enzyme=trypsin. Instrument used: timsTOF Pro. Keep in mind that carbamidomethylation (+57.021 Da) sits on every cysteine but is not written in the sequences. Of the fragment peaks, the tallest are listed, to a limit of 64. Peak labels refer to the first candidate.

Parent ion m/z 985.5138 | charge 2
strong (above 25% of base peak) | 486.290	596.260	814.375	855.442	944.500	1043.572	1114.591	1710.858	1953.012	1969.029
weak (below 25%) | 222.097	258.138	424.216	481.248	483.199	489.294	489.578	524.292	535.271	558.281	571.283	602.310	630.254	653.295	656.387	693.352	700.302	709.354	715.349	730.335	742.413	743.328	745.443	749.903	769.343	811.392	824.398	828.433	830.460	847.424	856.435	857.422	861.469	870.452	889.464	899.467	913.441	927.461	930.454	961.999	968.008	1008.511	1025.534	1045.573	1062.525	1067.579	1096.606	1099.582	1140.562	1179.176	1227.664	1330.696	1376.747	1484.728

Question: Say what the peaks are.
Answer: y4 at 486.290 | y6 +AV at 656.387 | y8 +SS at 830.460 | y9 +N at 944.500 | y10 +V at 1043.572 | y11 +A at 1114.591 | y12 +L at 1227.664 | y16^2+ at 855.442 | b3 +IFY at 424.216 | b4 +G at 481.248 | b5 +D at 596.260 | b6 +F at 743.328 | b7 +L at 856.435 | b8 +A at 927.461 | b10 +VN at 1140.562 | b14 at 1484.728 | y11-H2O at 1096.606 | b9-H2O at 1008.511 | a8 at 899.467

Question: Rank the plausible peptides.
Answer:
#1 IFYGDFLAVNSSAVPIEK - 99%

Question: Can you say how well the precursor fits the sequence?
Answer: Referenced to the computed m/z of 985.5171, the error is -3.4 ppm.

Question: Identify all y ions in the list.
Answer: y4, y6, y8, y9, y10, y11, y12 and y16.